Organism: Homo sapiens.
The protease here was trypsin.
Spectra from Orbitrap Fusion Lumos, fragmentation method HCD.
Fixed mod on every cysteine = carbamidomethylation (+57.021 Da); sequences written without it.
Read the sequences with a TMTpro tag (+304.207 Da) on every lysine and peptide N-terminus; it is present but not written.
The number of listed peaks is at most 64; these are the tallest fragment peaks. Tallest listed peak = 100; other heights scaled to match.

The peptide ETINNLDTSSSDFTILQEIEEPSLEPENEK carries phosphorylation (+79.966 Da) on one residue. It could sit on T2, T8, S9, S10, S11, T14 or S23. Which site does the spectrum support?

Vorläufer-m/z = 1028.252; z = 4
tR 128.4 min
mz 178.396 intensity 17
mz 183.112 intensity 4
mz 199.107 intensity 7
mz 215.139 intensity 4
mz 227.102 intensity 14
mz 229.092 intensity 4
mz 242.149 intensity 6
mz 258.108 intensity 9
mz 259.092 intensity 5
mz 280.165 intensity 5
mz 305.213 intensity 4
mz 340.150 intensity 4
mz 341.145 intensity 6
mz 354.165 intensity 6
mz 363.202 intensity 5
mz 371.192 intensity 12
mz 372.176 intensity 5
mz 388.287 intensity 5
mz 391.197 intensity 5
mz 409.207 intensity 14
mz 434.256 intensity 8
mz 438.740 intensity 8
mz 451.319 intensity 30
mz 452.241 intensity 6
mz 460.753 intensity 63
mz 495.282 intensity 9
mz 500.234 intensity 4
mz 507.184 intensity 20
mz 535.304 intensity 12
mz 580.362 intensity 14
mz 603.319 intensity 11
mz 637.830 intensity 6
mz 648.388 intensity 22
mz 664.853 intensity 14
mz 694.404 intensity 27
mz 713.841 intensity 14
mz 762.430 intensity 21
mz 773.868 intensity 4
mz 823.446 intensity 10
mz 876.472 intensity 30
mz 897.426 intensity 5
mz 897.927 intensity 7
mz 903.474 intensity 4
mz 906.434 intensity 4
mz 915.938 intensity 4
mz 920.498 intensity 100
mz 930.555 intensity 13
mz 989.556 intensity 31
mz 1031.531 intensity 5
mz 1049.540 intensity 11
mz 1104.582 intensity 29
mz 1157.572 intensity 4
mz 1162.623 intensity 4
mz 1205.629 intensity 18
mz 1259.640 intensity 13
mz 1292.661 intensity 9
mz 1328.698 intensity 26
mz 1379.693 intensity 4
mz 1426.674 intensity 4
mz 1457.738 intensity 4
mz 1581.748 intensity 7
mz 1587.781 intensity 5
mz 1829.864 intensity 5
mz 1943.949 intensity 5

It is on S23, making the peptide ETINNLDTSSSDFTILQEIEEPS[Phospho]LEPENEK. The ions y9++ at 713.841 and y9 at 1426.674 fit S23 and not T14. On the basis of y9++ at 713.841, y9 at 1426.674 and b12 at 1581.748, the site that fits is S23, not S11. y9++ at 713.841, y9 at 1426.674 and b12 at 1581.748 can be explained by S23 but not by S10.

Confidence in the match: 99%
Matched peaks:
| m/z | ion |
|---|---|
| 920.50 | y5 |
| 460.75 | y5++ |
| 989.56 | b6 |
| 876.47 | b5 |
| 451.32 | y1 |
| 1104.58 | b7 |
| 694.40 | y3 |
| 1328.70 | y9-H3PO4 |
| 648.39 | b3 |
| 762.43 | b4 |
| 507.18 | internal EPS[Phospho]L |
| 1205.63 | b8 |
| 664.85 | y9-H3PO4++ |
| 227.10 | internal EP |
| 713.84 | y9++ |
| 580.36 | y2 |
| 535.30 | b2 |
| 371.19 | internal LQE |
| 1049.54 | y6 |
| 823.45 | y4 |
| 258.11 | internal QE |
| 1292.66 | b9 |
| 434.26 | b1 |
| 199.11 | internal EP-CO |
| 1581.75 | b12 |
| 452.24 | y5-NH3++ |
| 354.17 | internal EIE-H2O |
| 341.15 | internal PEN |
| 242.15 | internal LQ |
| 259.09 | internal EE |
| 372.18 | internal EIE |
| 1031.53 | y6-H2O |
| 1829.86 | b14 |
| 229.09 | internal NN |
| 1162.62 | y7 |
| 305.21 | intact tag |
| 1457.74 | y10-H3PO4 |
| 903.47 | y5-NH3 |
| 215.14 | internal TI |
| 500.23 | internal QEIE |
| 1426.67 | y9 |
| 1379.69 | b10 |